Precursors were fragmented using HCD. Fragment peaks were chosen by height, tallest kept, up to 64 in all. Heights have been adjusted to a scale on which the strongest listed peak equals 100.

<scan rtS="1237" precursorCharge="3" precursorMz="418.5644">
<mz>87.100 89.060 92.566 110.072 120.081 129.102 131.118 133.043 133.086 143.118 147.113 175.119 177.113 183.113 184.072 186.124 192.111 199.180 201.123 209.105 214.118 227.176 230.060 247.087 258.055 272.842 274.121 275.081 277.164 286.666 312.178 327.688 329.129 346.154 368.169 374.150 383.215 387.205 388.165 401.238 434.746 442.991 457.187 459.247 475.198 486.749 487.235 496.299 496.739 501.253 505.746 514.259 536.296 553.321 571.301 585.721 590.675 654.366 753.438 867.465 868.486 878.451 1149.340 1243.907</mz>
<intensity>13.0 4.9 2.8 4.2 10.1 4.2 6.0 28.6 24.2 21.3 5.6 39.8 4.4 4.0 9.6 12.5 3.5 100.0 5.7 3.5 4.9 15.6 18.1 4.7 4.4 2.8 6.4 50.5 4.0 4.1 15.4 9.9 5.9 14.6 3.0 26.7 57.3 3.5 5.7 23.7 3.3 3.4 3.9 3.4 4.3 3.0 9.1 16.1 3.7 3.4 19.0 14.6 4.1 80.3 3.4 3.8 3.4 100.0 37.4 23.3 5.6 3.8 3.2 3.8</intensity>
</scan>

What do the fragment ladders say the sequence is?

Precursor: m/z 418.5644; charge: 3+; neutral mass: 1252.671 Da.

y series, C-terminal residue first, counted from water plus a proton (19.018):
y1 175.119: +156.101 = R
y2 312.178: +137.059 = H
y3 383.215: +71.037 = A
y4 496.299: +113.084 = L/I
y5 553.321: +57.022 = G
y6 654.366: +101.045 = T
y7 753.438: +99.072 = V
Delta (MH+ - last y): 500.24 = a gap, left open

From a start of one proton (1.007), the b ions read from the N-terminal end:
b2 227.176: +226.169 = maybe L/I + L/I
b3 387.205: +160.029 = C(+57.02)
b4 501.253: +114.048 = N

Putting the steps together: [226.169 Da]C[+57.0215]NVTGLAHR. This is not a full sequence. Leu and Ile weigh the same, so both are written L.

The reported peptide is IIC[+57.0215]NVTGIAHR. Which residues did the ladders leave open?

The gap of 226.169 is II, calculated 226.168.
Its calculated mass is 1252.671 Da, and the precursor gives 1252.671.

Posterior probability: 99%
Annotation:
y1 +R	175.12
y2 +H	312.18
y3 +A	383.22
y3 2+	192.11
y4 +I	496.30
y5 +G	553.32
y5 2+	277.16
y6 +T	654.37
y6 2+	327.69
y7 +V	753.44
y9 2+ +C[+57.0215]N	514.26
b2 +II	227.18
b3 +C[+57.0215]	387.21
b4 +N	501.25
y5-NH3	536.30
y9-NH3 2+	505.75
a2	199.18
int. VT-H2O	183.11
int. NV-CO	186.12
int. VT	201.12
int. AH	209.11
int. NV	214.12
int. C[+57.0215]N-CO	247.09
int. IC[+57.0215]	274.12
int. C[+57.0215]N	275.08
int. C[+57.0215]NV	374.15
int. IC[+57.0215]N	388.17
int. C[+57.0215]NVT	475.20
int. IC[+57.0215]NV	487.24
immonium H	110.07
immonium C(cam)	133.04